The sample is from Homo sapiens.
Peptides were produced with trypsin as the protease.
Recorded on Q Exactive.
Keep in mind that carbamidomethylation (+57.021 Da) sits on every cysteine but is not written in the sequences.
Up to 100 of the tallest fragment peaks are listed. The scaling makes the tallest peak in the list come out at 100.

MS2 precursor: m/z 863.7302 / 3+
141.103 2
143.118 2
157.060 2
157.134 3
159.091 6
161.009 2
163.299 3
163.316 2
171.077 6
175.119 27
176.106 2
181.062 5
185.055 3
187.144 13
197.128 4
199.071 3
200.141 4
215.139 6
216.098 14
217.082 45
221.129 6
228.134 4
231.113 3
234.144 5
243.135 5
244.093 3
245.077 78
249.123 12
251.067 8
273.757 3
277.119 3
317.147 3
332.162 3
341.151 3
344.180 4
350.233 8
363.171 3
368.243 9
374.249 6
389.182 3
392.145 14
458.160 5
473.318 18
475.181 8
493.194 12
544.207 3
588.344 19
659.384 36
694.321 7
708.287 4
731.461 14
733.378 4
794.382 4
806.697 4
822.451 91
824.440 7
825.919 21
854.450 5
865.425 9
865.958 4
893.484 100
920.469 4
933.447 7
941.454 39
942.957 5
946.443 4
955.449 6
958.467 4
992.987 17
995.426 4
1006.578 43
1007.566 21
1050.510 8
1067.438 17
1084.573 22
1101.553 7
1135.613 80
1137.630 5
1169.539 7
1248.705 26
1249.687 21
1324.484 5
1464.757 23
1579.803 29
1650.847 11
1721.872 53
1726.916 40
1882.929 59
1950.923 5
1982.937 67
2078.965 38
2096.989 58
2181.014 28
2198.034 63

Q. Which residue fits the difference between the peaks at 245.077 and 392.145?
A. A residue mass of 147.068, that of phenylalanine (F), matches the observed gap of 147.068.

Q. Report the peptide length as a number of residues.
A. Its length is 23 residues.

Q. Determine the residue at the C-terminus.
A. Arginine [R].

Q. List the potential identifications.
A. DEFTNTCAADSEIELAYADVAKR
How sure: firm

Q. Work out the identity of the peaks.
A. 893.484 -> y8; 822.451 -> y7; 1135.613 -> y10; 245.077 -> b2; 1982.937 -> y18; 2198.034 -> y20; 2096.989 -> y19; 1721.872 -> y16; 217.082 -> a2; 1006.578 -> y9; 941.454 -> y17++; 2078.965 -> y19-H2O; 659.384 -> y6; 1579.803 -> y14; 2181.014 -> y20-NH3; 175.119 -> y1; 1248.705 -> y11; 1464.757 -> y13; 825.919 -> y15++; 588.344 -> y5; 473.318 -> y4; 392.145 -> b3; 216.098 -> TN internal; 493.194 -> b4; 249.123 -> FT internal; 1650.847 -> y15; 475.181 -> b4-H2O; 374.249 -> y3; 221.129 -> FT-CO internal; 215.139 -> EI-CO internal; 243.135 -> EI internal; 708.287 -> b6; 200.141 -> AK internal; 231.113 -> FT-H2O internal; 317.147 -> TNT internal; 277.119 -> EF internal